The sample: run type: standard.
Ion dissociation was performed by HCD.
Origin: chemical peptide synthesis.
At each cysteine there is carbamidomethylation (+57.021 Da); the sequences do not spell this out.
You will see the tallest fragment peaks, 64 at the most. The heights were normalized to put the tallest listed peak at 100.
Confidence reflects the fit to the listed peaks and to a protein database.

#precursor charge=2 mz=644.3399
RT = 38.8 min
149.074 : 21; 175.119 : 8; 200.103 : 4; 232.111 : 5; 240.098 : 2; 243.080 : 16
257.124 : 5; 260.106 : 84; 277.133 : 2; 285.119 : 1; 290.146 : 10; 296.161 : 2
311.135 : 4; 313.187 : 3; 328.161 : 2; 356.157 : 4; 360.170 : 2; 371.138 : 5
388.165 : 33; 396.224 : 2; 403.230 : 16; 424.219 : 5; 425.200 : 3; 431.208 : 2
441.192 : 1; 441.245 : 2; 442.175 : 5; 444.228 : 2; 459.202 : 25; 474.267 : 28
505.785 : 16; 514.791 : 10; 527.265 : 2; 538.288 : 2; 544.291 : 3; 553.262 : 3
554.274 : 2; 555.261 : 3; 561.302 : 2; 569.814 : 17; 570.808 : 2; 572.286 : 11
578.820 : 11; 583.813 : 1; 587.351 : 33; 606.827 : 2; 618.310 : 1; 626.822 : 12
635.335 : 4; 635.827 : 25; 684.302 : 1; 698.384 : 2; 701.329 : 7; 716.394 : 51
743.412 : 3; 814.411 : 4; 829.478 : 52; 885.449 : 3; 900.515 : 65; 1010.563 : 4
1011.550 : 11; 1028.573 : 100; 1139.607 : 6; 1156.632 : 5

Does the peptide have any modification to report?
No, nothing to report.

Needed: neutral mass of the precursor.
The neutral mass is 1286.665 Da, from (m/z − 1.00728) × 2.

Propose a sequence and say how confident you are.
MQQALELALDR
Conf.: 0.99

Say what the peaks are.
175.119 = y1, 200.103 = internal QA, 232.111 = a2, 243.080 = b2-NH3, 257.124 = internal QQ, 260.106 = b2, 290.146 = y2, 313.187 = internal QAL, 328.161 = internal QQA, 360.170 = a3, 371.138 = b3-NH3, 388.165 = b3, 403.230 = y3, 431.208 = a4, 441.192 = b4-H2O, 441.245 = internal QQAL, 442.175 = b4-NH3, 459.202 = b4, 474.267 = y4, 505.785 = y9-H2O++, 514.791 = y9++, 544.291 = a5, 554.274 = b5-H2O, 555.261 = b5-NH3, 569.814 = y10-H2O++, 572.286 = b5, 578.820 = y10++, 587.351 = y5, 635.335 = parent-H2O++, 635.827 = parent-NH3++, 684.302 = b6-NH3, 698.384 = y6-H2O, 701.329 = b6, 716.394 = y6, 814.411 = b7, 829.478 = y7, 885.449 = b8, 900.515 = y8, 1010.563 = y9-H2O, 1011.550 = y9-NH3, 1028.573 = y9, 1139.607 = y10-NH3, 1156.632 = y10